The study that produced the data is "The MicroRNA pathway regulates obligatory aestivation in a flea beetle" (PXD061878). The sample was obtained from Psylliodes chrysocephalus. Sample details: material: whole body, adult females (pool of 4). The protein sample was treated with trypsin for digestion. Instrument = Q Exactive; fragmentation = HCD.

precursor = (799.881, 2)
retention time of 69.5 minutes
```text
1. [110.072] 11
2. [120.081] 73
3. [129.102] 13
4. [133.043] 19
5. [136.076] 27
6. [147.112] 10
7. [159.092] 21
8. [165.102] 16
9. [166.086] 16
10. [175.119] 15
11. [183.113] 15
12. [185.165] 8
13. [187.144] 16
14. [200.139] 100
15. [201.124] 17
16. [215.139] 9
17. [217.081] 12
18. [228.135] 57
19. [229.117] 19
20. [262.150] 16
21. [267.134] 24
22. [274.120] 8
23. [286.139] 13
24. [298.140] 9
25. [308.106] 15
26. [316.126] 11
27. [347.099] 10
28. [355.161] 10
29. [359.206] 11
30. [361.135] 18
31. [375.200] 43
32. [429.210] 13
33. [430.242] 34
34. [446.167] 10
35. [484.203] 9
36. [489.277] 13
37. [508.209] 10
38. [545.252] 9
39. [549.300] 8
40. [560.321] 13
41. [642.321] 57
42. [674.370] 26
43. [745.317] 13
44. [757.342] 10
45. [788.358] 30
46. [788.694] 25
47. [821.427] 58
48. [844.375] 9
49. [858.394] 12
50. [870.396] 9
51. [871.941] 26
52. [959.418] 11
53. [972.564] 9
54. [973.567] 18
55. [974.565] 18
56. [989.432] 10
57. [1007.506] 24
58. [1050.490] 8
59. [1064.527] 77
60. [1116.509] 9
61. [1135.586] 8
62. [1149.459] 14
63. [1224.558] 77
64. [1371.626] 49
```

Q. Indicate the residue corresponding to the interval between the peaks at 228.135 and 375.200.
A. The interval measures 147.065 and matches phenylalanine (F), residue mass 147.068.

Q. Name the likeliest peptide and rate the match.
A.
  NLFC[Carbamidomethyl]GWFNANLSR, firm, 99%

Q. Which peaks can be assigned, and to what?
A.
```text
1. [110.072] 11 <?>
2. [120.081] 73 <immonium F>
3. [129.102] 13 <?>
4. [133.043] 19 <immonium C(cam)>
5. [136.076] 27 <?>
6. [147.112] 10 <?>
7. [159.092] 21 <immonium W>
8. [165.102] 16 <?>
9. [166.086] 16 <?>
10. [175.119] 15 <y1>
11. [183.113] 15 <int LS-H2O>
12. [185.165] 8 <?>
13. [187.144] 16 <?>
14. [200.139] 100 <a2>
15. [201.124] 17 <int LS>
16. [215.139] 9 <?>
17. [217.081] 12 <?>
18. [228.135] 57 <b2>
19. [229.117] 19 <?>
20. [262.150] 16 <y2>
21. [267.134] 24 <?>
22. [274.120] 8 <?>
23. [286.139] 13 <?>
24. [298.140] 9 <?>
25. [308.106] 15 <int FC[Carbamidomethyl]>
26. [316.126] 11 <?>
27. [347.099] 10 <?>
28. [355.161] 10 <?>
29. [359.206] 11 <?>
30. [361.135] 18 <?>
31. [375.200] 43 <b3>
32. [429.210] 13 <?>
33. [430.242] 34 <?>
34. [446.167] 10 <?>
35. [484.203] 9 <?>
36. [489.277] 13 <y4>
37. [508.209] 10 <?>
38. [545.252] 9 <?>
39. [549.300] 8 <?>
40. [560.321] 13 <y5>
41. [642.321] 57 <?>
42. [674.370] 26 <?>
43. [745.317] 13 <?>
44. [757.342] 10 <?>
45. [788.358] 30 <?>
46. [788.694] 25 <?>
47. [821.427] 58 <y7>
48. [844.375] 9 <?>
49. [858.394] 12 <?>
50. [870.396] 9 <?>
51. [871.941] 26 <?>
52. [959.418] 11 <?>
53. [972.564] 9 <?>
54. [973.567] 18 <?>
55. [974.565] 18 <?>
56. [989.432] 10 <?>
57. [1007.506] 24 <y8>
58. [1050.490] 8 <?>
59. [1064.527] 77 <y9>
60. [1116.509] 9 <?>
61. [1135.586] 8 <?>
62. [1149.459] 14 <?>
63. [1224.558] 77 <y10>
64. [1371.626] 49 <y11>
```

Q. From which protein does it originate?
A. Phosphoglycerate mutase (PSYICH_LOCUS14035, A0A9P0D8Z8), residues 36 to 48.

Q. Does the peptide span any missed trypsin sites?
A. No missed sites.